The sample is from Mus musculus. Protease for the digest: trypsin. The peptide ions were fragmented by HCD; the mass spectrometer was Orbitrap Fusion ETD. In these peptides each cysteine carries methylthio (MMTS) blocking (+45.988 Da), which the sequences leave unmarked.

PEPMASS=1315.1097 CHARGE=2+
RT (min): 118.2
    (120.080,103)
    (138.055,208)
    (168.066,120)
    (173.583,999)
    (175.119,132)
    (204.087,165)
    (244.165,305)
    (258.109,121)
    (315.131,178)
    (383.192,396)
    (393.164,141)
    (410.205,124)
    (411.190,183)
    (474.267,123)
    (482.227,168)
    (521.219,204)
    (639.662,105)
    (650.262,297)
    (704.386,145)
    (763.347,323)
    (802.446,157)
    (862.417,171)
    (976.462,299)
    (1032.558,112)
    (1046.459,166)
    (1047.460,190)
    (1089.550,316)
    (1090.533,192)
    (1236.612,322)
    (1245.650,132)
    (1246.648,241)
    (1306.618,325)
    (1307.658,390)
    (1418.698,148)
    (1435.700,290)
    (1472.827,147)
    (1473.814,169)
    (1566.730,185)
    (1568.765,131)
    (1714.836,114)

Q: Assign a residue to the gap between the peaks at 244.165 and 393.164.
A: The match is cysteine (C) with methylthio (MMTS) blocking: gap 148.999, residue mass 148.997.

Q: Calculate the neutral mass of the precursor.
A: With 1.00728 as the proton mass, (m/z − 1.00728) × 2 = 2628.205 Da.

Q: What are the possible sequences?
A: QEGIATSDNFMQAFLNVLEQCPK
Match confidence: firm

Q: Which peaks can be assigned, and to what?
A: 244.165 y2, 393.164 y3, 521.219 y4, 650.262 y5, 763.347 y6, 862.417 y7, 976.462 y8, 1089.550 y9, 1236.612 y10, 1307.658 y11, 1435.700 y12, 1566.730 y13, 258.109 b2, 315.131 b3, 1418.698 y12-17, 410.205 b4-18, 411.190 b4-17, 482.227 b5-17, 1046.459 b10-17, 1306.618 precursor-17^2, 120.080 imm. F, 1047.460 b10-17 13C

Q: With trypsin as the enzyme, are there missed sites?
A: Missed cleavages: none.

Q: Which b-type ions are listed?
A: b2 and b3.

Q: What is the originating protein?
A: Eukaryotic translation initiation factor 4 gamma 2 (Eif4g2, Q62448), residues 608 to 630.

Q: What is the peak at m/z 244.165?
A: The signal at m/z 244.165 corresponds to y2, namely the last 2 residues (PK), charge 1+.